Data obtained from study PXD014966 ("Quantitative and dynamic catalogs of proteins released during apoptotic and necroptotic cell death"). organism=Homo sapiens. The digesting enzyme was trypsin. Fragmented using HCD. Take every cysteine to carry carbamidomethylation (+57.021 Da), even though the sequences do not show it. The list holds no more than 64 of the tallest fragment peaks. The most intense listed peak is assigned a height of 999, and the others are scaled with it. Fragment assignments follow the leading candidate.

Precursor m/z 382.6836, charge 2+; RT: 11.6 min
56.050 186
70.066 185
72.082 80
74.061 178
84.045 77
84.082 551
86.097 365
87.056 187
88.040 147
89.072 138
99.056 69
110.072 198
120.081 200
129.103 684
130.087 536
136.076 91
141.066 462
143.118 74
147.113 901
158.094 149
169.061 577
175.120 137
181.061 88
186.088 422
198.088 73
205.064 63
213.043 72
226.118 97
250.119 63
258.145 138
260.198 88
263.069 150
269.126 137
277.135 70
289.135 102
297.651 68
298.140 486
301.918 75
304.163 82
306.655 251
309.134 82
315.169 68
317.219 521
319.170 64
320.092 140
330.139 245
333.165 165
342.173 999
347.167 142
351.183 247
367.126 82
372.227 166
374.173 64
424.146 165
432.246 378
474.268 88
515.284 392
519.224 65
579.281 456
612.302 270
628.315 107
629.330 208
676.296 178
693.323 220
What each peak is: y1 = 147.113, y2 = 260.198, y3 = 317.219, y4 = 432.246, y5 = 579.281, y6 = 693.323, y6^2 = 347.167, b2 = 186.088, y1-H2O = 129.103, y1-NH3 = 130.087, y5-CH4SO = 515.284, y6-CH4SO = 629.330, y6-NH3 = 676.296, y6-CH4SO^2 = 315.169, b2-NH3 = 169.061, b3-CH4SO = 269.126, a2 = 158.094, p-NH3^2 = 374.173, int M(ox)DG = 320.092, immonium K-NH3 = 84.082, immonium L/I = 86.097, immonium N = 87.056, immonium D = 88.040
Candidate: ANM(ox)DGLK, probability 0.99
Formula: C30H53N9O12S; Theoretical neutral mass: 763.3534 Da; Precursor mass error: -1.0 ppm; Bonds covered: 6 of 6; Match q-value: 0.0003; From protein: Signal recognition particle 14 kDa protein (SRP14, P37108); Location: 89-95; Organism: Homo sapiens; Measured neutral mass: 763.353 Da